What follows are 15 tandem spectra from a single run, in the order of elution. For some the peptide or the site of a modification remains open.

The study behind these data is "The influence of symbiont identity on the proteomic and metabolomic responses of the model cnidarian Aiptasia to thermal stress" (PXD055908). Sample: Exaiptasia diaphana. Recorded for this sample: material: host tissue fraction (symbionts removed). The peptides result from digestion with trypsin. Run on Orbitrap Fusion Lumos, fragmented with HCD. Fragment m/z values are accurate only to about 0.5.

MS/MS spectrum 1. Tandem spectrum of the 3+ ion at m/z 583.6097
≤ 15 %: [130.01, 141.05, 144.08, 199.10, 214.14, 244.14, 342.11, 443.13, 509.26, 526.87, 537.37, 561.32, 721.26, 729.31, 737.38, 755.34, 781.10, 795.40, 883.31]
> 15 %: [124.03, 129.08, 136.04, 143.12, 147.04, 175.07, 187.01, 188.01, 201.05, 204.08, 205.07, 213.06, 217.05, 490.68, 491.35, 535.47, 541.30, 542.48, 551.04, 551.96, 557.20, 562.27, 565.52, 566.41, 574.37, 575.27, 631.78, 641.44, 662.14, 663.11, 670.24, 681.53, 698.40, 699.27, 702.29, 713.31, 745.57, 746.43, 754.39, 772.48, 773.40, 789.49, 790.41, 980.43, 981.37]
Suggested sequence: GM(ox)FDAETPEGGVTHKR as its M+1 isotope
Probability: 99%
Share of listed intensity explained: 24%
Order taken from the database: G1-M2, A5-T7, G10-V12, T13-K15
Peak assignments: [(175.07, "y1"), (187.01, "b2-H2O"), (205.07, "b2"), (490.68, "y9 2+"), (541.30, "y4"), (542.48, "y4 isotope"), (641.44, "y12 2+"), (699.27, "y13 2+"), (737.38, "y7-NH3"), (754.39, "y7"), (755.34, "y7 isotope"), (772.48, "y14 2+"), (883.31, "y8"), (980.43, "y9")]

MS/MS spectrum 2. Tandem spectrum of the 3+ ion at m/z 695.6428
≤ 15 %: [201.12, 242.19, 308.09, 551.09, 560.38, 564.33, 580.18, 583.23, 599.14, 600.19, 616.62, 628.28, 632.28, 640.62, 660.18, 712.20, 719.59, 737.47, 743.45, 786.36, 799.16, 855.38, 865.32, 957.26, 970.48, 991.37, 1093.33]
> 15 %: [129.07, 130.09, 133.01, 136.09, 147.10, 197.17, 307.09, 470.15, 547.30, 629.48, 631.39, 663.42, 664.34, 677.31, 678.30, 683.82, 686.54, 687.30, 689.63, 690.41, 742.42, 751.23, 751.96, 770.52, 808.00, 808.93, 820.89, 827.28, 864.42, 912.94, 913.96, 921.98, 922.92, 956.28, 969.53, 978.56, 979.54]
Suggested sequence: KLDSTTC(cam)ANHEDEIYC(cam)K as its M+1 isotope
Probability: 99%
Share of listed intensity explained: 56%
Order taken from the database: T6-N9
Peak assignments: [(129.07, "y1-H2O"), (136.09, "imm(Y)"), (147.10, "y1"), (242.19, "b2"), (307.09, "y2"), (470.15, "y3"), (547.30, "y8 2+"), (583.23, "y4"), (628.28, "b6-H2O"), (629.48, "b11 2+"), (686.54, "b12 2+"), (689.63, "parent-H2O 3+"), (712.20, "y5"), (742.42, "b13-H2O 2+"), (751.23, "b13 2+"), (770.52, "y12 2+"), (808.00, "b14 2+"), (820.89, "y13 2+"), (827.28, "y6"), (864.42, "y14 2+"), (921.98, "y15 2+"), (956.28, "y7"), (957.26, "y7 isotope"), (969.53, "b16 2+ or y16-H2O 2+"), (978.56, "y16 2+"), (991.37, "b9"), (1093.33, "y8")]

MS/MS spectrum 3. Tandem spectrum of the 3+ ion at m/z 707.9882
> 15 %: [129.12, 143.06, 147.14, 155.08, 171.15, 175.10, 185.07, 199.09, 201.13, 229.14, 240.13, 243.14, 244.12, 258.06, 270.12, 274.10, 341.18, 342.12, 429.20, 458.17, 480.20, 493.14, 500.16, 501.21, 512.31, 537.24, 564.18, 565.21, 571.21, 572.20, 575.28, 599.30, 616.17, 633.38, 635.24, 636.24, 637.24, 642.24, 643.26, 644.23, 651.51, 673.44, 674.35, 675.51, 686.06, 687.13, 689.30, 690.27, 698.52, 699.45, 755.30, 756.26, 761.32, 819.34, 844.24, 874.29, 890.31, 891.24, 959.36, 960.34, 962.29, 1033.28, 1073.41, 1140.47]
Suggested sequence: VVAAGNSC(cam)NQDDAIAAANM(ox)GR as its M+1 isotope
Probability: 98%
Share of listed intensity explained: 34%
Order taken from the database: G5-N6, C8-D12, I14-A15, N18-G20
Peak assignments: [(171.15, "a2"), (175.10, "y1"), (199.09, "b2"), (270.12, "b3"), (341.18, "b4"), (493.14, "y4"), (512.31, "b6"), (564.18, "y5"), (565.21, "y5 isotope"), (571.21, "a7"), (599.30, "b7"), (635.24, "y6"), (636.24, "y6 isotope"), (699.45, "b14-H2O 2+"), (819.34, "y8"), (890.31, "y9"), (962.29, "y19 2+")]

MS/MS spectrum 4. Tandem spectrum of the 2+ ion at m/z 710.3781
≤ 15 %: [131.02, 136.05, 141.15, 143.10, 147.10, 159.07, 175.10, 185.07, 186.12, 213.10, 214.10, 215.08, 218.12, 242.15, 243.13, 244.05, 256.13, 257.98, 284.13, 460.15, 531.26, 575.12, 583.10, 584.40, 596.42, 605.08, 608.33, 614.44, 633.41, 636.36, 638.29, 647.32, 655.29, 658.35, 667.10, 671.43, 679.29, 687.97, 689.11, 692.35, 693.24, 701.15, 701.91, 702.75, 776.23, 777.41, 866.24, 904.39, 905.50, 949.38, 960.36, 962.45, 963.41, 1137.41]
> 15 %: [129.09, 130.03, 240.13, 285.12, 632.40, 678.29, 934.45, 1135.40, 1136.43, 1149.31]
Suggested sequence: (cam)-VKGEAEAFAIEAK
Probability: 70%
Runners-up: none of these, 30%
Peak assignments: [(129.09, "a1"), (147.10, "y1"), (218.12, "y2"), (285.12, "b2"), (460.15, "y4"), (531.26, "y5"), (632.40, "y12 2+"), (671.43, "b6"), (678.29, "y6"), (679.29, "y6 isotope"), (701.15, "parent-H2O 2+"), (949.38, "y9"), (960.36, "b9"), (1135.40, "y11"), (1136.43, "y11 isotope")]

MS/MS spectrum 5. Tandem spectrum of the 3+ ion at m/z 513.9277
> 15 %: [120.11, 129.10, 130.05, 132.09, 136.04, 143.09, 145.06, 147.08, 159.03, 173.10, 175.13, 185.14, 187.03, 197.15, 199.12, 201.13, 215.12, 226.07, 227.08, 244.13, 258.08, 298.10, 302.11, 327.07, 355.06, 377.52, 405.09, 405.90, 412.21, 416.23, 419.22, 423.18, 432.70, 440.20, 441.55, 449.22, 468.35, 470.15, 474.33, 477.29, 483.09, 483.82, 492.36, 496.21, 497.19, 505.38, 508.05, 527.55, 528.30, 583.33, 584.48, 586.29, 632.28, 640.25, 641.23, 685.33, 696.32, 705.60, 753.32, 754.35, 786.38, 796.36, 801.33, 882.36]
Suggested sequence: unidentified

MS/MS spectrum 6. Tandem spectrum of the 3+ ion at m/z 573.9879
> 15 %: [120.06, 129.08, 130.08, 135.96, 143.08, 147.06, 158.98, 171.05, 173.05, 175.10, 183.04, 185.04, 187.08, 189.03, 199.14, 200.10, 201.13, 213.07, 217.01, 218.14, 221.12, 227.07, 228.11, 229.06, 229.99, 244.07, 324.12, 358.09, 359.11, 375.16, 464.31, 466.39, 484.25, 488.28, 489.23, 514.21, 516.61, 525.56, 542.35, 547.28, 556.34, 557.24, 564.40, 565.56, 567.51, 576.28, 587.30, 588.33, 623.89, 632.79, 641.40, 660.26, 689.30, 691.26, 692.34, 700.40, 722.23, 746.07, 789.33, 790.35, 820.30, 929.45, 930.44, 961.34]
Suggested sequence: EVILLTTEVEDKTTK as its M+1 isotope
Probability: 99%
Share of listed intensity explained: 22%
Order taken from the database: E1-V2, T6-E8, V9-E10, D11-K12
Peak assignments: [(129.08, "y1-H2O"), (147.06, "y1"), (175.10, "y3 2+"), (201.13, "a2"), (324.12, "b3-H2O"), (466.39, "y8-H2O 2+"), (564.40, "b10 2+"), (576.28, "y10 2+"), (632.79, "y11 2+"), (641.40, "a6"), (689.30, "y12 2+"), (746.07, "y13 2+"), (820.30, "y7")]

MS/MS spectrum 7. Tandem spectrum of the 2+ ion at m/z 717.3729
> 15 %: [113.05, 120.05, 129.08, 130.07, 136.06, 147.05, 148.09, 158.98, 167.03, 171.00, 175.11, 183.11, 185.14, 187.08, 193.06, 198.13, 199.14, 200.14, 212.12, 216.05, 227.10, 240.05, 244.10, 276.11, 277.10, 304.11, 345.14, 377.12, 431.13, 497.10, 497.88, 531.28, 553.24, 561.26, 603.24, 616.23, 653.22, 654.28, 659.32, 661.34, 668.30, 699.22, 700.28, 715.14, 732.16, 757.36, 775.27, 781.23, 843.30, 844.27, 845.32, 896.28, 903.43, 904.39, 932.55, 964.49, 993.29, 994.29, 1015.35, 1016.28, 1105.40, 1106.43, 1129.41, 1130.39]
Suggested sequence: DADEVKVWITEK as its M+1 isotope
Probability: 90%
Share of listed intensity explained: 19%
Order taken from the database: D1-A2, D3-E4, W8-I9
Peak assignments: [(129.08, "y1-H2O"), (147.05, "y1"), (187.08, "b2"), (276.11, "y2"), (377.12, "y3"), (431.13, "b4"), (659.32, "y5-NH3 or y11 2+"), (757.36, "b7"), (775.27, "y6"), (903.43, "y7")]

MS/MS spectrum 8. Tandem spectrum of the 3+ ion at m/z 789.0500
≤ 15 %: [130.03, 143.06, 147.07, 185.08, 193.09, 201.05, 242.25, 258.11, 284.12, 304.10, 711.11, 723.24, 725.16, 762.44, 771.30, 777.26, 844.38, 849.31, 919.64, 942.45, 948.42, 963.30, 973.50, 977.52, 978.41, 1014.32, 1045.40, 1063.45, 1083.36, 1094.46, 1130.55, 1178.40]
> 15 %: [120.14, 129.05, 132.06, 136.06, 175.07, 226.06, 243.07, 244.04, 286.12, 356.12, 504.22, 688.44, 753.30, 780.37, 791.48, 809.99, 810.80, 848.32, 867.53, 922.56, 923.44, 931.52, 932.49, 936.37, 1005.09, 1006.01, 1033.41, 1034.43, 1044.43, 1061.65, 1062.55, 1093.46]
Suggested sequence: GANPADSGIYTC(cam)IAENDAGIAKR as its M+1 isotope
Probability: 99%
Share of listed intensity explained: 33%
Order taken from the database: G1-A2, P4-A5, D6-G8, Y10-I13, N16-K22
Peak assignments: [(129.05, "b2"), (136.06, "imm(Y)"), (175.07, "y1"), (226.06, "b3-NH3"), (243.07, "b3"), (286.12, "y2-NH3"), (356.12, "y3-H2O"), (791.48, "y14 2+"), (844.38, "y8"), (848.32, "y15 2+"), (867.53, "y16-H2O 2+"), (973.50, "y9"), (977.52, "y18 2+"), (1044.43, "y10"), (1045.40, "y10 isotope"), (1061.65, "y20 2+")]

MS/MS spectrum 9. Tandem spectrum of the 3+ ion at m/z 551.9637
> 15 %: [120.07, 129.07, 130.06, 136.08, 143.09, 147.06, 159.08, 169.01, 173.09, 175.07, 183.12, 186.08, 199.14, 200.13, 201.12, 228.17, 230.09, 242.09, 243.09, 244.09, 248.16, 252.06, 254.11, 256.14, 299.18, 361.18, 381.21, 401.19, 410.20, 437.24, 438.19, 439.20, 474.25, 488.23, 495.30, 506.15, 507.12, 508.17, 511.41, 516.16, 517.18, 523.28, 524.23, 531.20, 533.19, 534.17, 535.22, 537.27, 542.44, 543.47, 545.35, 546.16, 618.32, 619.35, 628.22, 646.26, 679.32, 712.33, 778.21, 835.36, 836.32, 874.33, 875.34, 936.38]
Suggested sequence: ANIFVTATGC(cam)SGIITK as its M+1 isotope
Probability: 99%
Share of listed intensity explained: 35%
Order taken from the database: A1-N2, F4-T6
Peak assignments: [(120.07, "imm(F)"), (129.07, "y1-H2O"), (147.06, "y1"), (186.08, "b2"), (230.09, "y2-H2O"), (248.16, "y2"), (299.18, "b3"), (361.18, "y3"), (410.20, "b8 2+"), (438.19, "b9 2+"), (474.25, "y4"), (531.20, "y5"), (618.32, "y6"), (619.35, "y6 isotope"), (628.22, "b6-H2O"), (646.26, "b6"), (778.21, "y7"), (835.36, "y8"), (836.32, "y8 isotope"), (875.34, "b9"), (936.38, "y9")]

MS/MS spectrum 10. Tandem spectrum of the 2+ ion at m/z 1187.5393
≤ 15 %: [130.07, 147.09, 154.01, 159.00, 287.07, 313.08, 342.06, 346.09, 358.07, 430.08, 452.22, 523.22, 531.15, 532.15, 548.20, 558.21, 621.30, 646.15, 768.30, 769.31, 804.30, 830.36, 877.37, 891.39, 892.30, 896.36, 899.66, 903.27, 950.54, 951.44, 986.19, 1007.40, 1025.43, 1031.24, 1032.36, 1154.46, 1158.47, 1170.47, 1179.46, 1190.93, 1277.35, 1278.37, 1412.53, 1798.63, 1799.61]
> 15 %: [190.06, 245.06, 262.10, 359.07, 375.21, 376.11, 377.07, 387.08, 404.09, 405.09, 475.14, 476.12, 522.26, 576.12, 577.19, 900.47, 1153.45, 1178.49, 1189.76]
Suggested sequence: (cam)-C(cam)WATPSSDSGDKEQFVFIDK
Probability: 75%
Runners-up: none of these, 25%
Peak assignments: [(130.07, "y1-NH3"), (147.09, "y1"), (159.00, "imm(W)"), (190.06, "a1"), (245.06, "y2-NH3"), (262.10, "y2"), (358.07, "y3-NH3"), (375.21, "y3"), (376.11, "a2"), (387.08, "b2-NH3"), (404.09, "b2"), (405.09, "b2 isotope"), (475.14, "b3"), (476.12, "b3 isotope"), (522.26, "y4"), (523.22, "y4 isotope"), (548.20, "a4"), (558.21, "b4-H2O"), (576.12, "b4"), (577.19, "b4 isotope"), (621.30, "y5"), (768.30, "y6"), (769.31, "y6 isotope"), (830.36, "b7-NH3"), (877.37, "b15 2+"), (896.36, "y7"), (950.54, "y17 2+"), (986.19, "y18 2+"), (1007.40, "y8-H2O"), (1025.43, "y8"), (1031.24, "b9-H2O"), (1153.45, "y9"), (1154.46, "y9 isotope"), (1178.49, "parent-H2O 2+"), (1412.53, "y12")]

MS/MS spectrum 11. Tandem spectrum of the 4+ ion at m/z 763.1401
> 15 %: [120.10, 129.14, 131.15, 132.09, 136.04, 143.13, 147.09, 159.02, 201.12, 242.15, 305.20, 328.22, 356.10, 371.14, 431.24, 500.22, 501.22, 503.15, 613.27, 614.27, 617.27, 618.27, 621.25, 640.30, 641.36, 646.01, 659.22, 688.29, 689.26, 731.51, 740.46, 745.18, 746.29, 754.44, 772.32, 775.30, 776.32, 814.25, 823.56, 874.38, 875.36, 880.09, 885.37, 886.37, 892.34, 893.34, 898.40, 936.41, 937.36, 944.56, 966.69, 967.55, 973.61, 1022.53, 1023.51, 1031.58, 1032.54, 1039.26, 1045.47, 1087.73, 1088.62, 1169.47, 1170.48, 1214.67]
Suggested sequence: LQEIHPENAEEISAKQDEIVSAWGNLK as its M+1 isotope
Probability: 99%
Share of listed intensity explained: 43%
Order taken from the database: L1-E3, I4-H5, P6-E10, S13-E18, G24-L26
Peak assignments: [(147.09, "y1"), (159.02, "imm(W)"), (242.15, "b2 or y2-H2O"), (356.10, "y3-H2O"), (371.14, "b3"), (431.24, "y4"), (617.27, "y5"), (618.27, "y5 isotope"), (621.25, "b5"), (646.01, "b11 2+"), (688.29, "y6"), (689.26, "y6 isotope"), (775.30, "y7"), (776.32, "y7 isotope"), (823.56, "y15 2+"), (874.38, "y8"), (875.36, "y8 isotope"), (880.09, "y16 2+"), (944.56, "y17 2+"), (1022.53, "b18-H2O 2+"), (1031.58, "b18 2+"), (1214.67, "y22 2+")]

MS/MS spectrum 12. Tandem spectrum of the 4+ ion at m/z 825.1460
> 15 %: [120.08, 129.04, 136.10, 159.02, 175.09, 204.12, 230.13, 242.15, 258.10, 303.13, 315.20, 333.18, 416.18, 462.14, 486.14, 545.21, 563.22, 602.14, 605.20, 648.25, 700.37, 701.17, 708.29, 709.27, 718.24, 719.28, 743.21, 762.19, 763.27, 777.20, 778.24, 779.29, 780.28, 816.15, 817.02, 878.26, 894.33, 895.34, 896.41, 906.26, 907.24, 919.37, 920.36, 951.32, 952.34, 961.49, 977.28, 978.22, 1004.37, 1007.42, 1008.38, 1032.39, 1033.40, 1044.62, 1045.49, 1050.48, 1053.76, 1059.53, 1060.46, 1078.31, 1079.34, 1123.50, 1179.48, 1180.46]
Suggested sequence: KSELFQADIFPDTKGDEPSLTAEEWEEGK as its M+1 isotope
Probability: 99%
Share of listed intensity explained: 47%
Order taken from the database: K1-F5, Q6-D8, P11-E17, P18-S19, G28-K29
Peak assignments: [(120.08, "imm(F)"), (129.04, "y1-H2O"), (159.02, "imm(W)"), (204.12, "y2"), (303.13, "b5 2+"), (333.18, "y3"), (462.14, "y4"), (605.20, "b5"), (648.25, "y5"), (777.20, "y6"), (778.24, "y6 isotope"), (906.26, "y7"), (907.24, "y7 isotope"), (919.37, "b8"), (920.36, "b8 isotope"), (961.49, "b17 2+"), (977.28, "y8"), (978.22, "y8 isotope"), (1004.37, "a9"), (1032.39, "b9"), (1033.40, "b9 isotope"), (1053.76, "b19 2+"), (1059.53, "y19 2+"), (1078.31, "y9"), (1079.34, "y9 isotope"), (1179.48, "b10"), (1180.46, "b10 isotope")]

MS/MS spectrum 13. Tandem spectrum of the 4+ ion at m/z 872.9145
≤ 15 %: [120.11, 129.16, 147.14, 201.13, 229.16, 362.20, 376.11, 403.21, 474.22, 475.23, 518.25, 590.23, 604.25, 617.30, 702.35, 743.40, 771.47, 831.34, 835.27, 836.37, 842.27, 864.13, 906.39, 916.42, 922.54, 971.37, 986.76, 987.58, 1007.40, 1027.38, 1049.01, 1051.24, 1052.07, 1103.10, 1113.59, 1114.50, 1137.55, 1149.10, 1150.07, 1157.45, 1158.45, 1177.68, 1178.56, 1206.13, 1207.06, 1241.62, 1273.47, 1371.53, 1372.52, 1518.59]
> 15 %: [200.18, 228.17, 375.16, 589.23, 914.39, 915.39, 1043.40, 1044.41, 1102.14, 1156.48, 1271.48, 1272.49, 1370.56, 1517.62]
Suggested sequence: ARNE(cam)LEQELDDLNDRLDEAGGATAAQM(ox)DLNK
Probability: 20%
Runners-up: ARNELE(cam)QELDDLNDRLDEAGGATAAQM(ox)DLNK, 20%; ARNELEQE(cam)LDDLNDRLDEAGGATAAQM(ox)DLNK, 20%; none of these, 40%
The site of the modification is ambiguous.
Peak assignments (best match): [(129.16, "y1-H2O"), (147.14, "y1"), (200.18, "a2"), (228.17, "b2"), (835.27, "y7"), (906.39, "y8"), (1007.40, "y9"), (1027.38, "b8"), (1049.01, "b17 2+"), (1051.24, "y20-H2O 2+"), (1113.59, "b18 2+"), (1149.10, "b19 2+"), (1177.68, "b20 2+"), (1206.13, "b21 2+"), (1241.62, "b22 2+"), (1370.56, "b11"), (1371.53, "b11 isotope")]

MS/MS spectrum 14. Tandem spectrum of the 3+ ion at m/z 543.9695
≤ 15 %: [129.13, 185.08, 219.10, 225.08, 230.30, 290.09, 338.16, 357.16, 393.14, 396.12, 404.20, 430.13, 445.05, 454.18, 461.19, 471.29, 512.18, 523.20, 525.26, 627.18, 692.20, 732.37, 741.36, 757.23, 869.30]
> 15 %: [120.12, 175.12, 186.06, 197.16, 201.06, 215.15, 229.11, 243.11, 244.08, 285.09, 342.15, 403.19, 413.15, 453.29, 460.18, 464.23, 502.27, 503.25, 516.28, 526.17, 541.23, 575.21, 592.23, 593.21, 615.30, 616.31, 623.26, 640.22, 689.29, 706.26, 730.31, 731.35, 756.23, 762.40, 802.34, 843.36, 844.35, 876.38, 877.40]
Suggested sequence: QNVAQVLNGIQAFAR as its M+1 isotope
Probability: 99%
Share of listed intensity explained: 37%
Order taken from the database: Q1-N2, G9-I10, F13-A14
Peak assignments: [(120.12, "imm(F)"), (175.12, "y1"), (197.16, "y3 2+"), (215.15, "a2"), (225.08, "b2-H2O"), (229.11, "y2-NH3"), (243.11, "b2"), (342.15, "b3"), (393.14, "y3"), (396.12, "b4-NH3"), (413.15, "b4"), (464.23, "y4"), (523.20, "b5-H2O"), (541.23, "b5"), (592.23, "y5"), (593.21, "y5 isotope"), (623.26, "b6-NH3"), (640.22, "b6"), (762.40, "y7"), (876.38, "y8"), (877.40, "y8 isotope")]

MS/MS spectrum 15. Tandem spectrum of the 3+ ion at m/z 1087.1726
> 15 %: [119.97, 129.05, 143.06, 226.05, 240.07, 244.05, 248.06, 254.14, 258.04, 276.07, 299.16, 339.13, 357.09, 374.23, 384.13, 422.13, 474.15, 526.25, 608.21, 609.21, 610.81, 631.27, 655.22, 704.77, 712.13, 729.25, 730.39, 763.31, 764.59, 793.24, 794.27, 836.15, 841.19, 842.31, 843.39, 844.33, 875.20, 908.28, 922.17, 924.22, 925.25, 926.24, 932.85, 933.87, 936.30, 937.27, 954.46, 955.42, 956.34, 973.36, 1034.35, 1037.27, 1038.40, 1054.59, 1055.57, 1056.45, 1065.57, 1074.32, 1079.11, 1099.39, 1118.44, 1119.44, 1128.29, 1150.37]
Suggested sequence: (cam)-LKNLEADYDTLQENFEELEDGKADM(ox)QK
Probability: 50%
Runners-up: LK(cam)NLEADYDTLQENFEELEDGKADM(ox)QK, 15%; none of these, 35%
The site of the modification is ambiguous.
Peak assignments (best match): [(119.97, "imm(F)"), (129.05, "y1-H2O"), (143.06, "a1"), (258.04, "y2-NH3"), (299.16, "b2"), (422.13, "y3"), (526.25, "b4"), (608.21, "y5"), (610.81, "b10 2+"), (655.22, "b5"), (704.77, "y12 2+"), (793.24, "y7"), (794.27, "y7 isotope"), (908.28, "y8"), (926.24, "b15 2+"), (1037.27, "y9"), (1038.40, "y9 isotope"), (1119.44, "b9"), (1128.29, "y19 2+"), (1150.37, "y10")]